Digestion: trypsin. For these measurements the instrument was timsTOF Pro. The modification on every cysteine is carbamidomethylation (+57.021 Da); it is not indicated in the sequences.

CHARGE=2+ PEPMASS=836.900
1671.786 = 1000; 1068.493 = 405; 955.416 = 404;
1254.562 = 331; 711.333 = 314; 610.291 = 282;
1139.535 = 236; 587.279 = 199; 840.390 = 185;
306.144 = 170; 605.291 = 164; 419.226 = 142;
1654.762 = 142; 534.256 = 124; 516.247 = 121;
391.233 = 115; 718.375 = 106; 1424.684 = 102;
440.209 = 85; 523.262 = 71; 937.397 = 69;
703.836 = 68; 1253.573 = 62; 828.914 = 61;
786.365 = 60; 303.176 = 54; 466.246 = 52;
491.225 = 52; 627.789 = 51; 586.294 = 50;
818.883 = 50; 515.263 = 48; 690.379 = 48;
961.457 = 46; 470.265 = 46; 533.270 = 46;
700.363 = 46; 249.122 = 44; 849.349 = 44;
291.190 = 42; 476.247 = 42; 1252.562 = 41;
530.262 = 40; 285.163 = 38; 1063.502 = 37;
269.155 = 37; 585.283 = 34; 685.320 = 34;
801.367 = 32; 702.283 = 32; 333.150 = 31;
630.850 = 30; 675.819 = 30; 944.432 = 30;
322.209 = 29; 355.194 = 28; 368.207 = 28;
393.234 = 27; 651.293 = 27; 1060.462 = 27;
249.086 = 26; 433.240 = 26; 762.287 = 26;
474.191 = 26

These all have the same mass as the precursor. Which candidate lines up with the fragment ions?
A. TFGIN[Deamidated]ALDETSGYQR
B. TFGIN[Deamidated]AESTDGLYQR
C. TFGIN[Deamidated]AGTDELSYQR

A, peptide TFGIN[Deamidated]ALDETSGYQR. Series b and y, matched ions: 20 for A, 13 for B and 13 for C.

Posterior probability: 0.99
Fragment ions:
| m/z | ion |
|---|---|
| 249.122 | b2 |
| 303.176 | y2 |
| 306.144 | b3 |
| 391.233 | a4 |
| 419.226 | b4 |
| 466.246 | y3 |
| 516.247 | b5-H2O |
| 523.262 | y4 |
| 534.256 | b5 |
| 587.279 | b6-H2O |
| 605.291 | b6 |
| 610.291 | y5 |
| 627.789 | y11++ |
| 675.819 | y12-NH3++ |
| 690.379 | a7 |
| 700.363 | b7-H2O |
| 703.836 | y13-H2O++ |
| 711.333 | y6 |
| 718.375 | b7 |
| 786.365 | y14++ |
| 840.390 | y7 |
| 937.397 | y8-H2O |
| 944.432 | b9-H2O |
| 955.416 | y8 |
| 1063.502 | b10 |
| 1068.493 | y9 |
| 1139.535 | y10 |
| 1254.562 | y11 |
| 1424.684 | y13 |